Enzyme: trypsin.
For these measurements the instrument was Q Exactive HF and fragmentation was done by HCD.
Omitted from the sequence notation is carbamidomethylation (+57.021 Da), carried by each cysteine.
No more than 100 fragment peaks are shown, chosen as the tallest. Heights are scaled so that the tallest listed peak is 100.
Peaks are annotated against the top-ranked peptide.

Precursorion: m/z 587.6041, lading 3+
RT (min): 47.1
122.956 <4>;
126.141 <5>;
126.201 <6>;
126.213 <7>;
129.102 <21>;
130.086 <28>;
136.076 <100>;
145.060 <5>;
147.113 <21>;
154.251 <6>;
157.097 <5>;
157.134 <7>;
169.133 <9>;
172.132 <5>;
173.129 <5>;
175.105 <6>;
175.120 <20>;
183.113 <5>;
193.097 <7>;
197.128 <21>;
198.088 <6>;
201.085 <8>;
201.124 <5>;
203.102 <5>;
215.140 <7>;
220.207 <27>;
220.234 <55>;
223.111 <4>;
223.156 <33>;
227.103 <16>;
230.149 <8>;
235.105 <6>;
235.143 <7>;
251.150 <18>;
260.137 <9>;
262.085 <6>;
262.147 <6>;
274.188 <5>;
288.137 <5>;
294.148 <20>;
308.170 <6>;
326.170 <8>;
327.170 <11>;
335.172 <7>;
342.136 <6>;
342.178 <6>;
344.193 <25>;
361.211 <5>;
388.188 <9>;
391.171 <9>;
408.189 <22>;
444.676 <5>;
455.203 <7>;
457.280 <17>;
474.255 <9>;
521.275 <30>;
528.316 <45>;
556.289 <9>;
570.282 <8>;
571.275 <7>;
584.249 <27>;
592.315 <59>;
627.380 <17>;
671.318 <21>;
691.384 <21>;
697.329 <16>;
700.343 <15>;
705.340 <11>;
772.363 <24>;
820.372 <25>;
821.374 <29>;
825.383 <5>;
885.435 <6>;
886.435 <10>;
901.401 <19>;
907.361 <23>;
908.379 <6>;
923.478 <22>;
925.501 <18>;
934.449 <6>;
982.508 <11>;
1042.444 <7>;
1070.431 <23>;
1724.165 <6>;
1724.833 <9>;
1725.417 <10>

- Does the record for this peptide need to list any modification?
  Yes, it carries oxidation on M4 and oxidation on M14.

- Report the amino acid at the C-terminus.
  K, lysine.

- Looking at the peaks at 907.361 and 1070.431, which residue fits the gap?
  Difference 163.070, in line with tyrosine (Y) (residue mass 163.063).

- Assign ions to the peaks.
  y1 +K 147.113
y2 +M(ox) 294.148
y3 +N 408.189
y4 +L 521.275
y5 +A 592.315
y6 +V 691.384
b2 +TT 203.102
b8 907.361
b9 +Y 1070.431
y1-H2O 129.102
y1-NH3 130.086
y2-CH4SO 230.149
y3-CH4SO 344.193
y3-NH3 391.171
y4-CH4SO 457.280
y5-CH4SO 528.316
y6-CH4SO 627.380
y14-H2O++ 821.374
a2 175.105
Y immonium 136.076

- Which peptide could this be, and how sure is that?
  TTTM(ox)HDFGYVALNM(ox)K (very strong)